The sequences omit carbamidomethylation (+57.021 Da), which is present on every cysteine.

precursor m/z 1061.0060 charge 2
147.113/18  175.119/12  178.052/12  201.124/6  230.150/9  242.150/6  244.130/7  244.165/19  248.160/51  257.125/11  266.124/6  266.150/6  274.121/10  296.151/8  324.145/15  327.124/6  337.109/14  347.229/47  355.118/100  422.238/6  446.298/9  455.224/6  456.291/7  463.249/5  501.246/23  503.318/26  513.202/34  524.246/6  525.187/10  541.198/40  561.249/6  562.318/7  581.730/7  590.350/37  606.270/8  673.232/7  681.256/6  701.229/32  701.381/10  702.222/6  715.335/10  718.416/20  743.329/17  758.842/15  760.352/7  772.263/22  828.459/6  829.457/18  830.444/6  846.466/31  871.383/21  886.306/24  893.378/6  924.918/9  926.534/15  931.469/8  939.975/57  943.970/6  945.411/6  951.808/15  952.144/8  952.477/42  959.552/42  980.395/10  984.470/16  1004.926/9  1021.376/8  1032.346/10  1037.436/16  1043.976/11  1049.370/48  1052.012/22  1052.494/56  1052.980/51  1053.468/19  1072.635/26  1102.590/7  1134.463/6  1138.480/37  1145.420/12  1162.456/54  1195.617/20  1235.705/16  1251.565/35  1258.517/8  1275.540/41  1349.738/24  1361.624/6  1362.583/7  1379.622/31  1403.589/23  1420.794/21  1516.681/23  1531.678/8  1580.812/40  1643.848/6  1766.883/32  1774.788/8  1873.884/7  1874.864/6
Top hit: CGHWCANYIIQQSGVVTK
ID confidence: 0.99
Not ruled out: none close
Calculated mass: 2119.9932 Da
Mass error: +2.0 ppm
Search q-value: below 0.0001
Protein match: Adenosine kinase (NEMVEDRAFT_v1g163941, A7RXR7)
Location: 329-346
Organism: Nematostella vectensis
Measured neutral mass: 2119.997 Da
Residues whose order the peaks leave open: C1-G2
Peaks accounted for: [(355.118, "b(3)+"), (1052.494, "p-NH3++"), (1162.456, "b(9)+"), (248.160, "y(2)+"), (1049.370, "b(8)+"), (347.229, "y(3)+"), (952.477, "y(16)++"), (959.552, "y(9)+"), (1275.540, "b(10)+"), (1580.812, "y(14)+"), (541.198, "b(4)+"), (590.350, "y(6)+"), (513.202, "a(4)+"), (701.229, "b(5)+"), (1766.883, "y(15)+"), (846.466, "y(8)+"), (1072.635, "y(10)+"), (503.318, "y(5)+"), (886.306, "b(7)+"), (1349.738, "y(12)+"), (1403.589, "b(11)+"), (772.263, "b(6)+"), (718.416, "y(7)+"), (147.113, "y(1)+"), (1235.705, "y(11)+"), (324.145, "internal HW"), (337.109, "b(3)-H2O+"), (1145.420, "b(9)-NH3+"), (257.125, "internal QQ"), (701.381, "y(7)-NH3+"), (1032.346, "b(8)-NH3+"), (446.298, "y(4)+"), (230.150, "y(2)-H2O+"), (1258.517, "b(10)-NH3+"), (1774.788, "b(15)+"), (296.151, "internal HW-CO"), (1021.376, "a(8)+"), (673.232, "a(5)+"), (244.130, "internal SGV"), (581.730, "b(9)++"), (943.970, "y(16)-NH3++"), (242.150, "internal IQ"), (327.124, "a(3)+"), (201.124, "internal VT"), (1134.463, "a(9)+"), (828.459, "y(8)-H2O+")]

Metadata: Organism of origin: Nematostella vectensis. Peptides were produced with trypsin as the protease. Fragmentation by HCD; spectra measured on Q Exactive.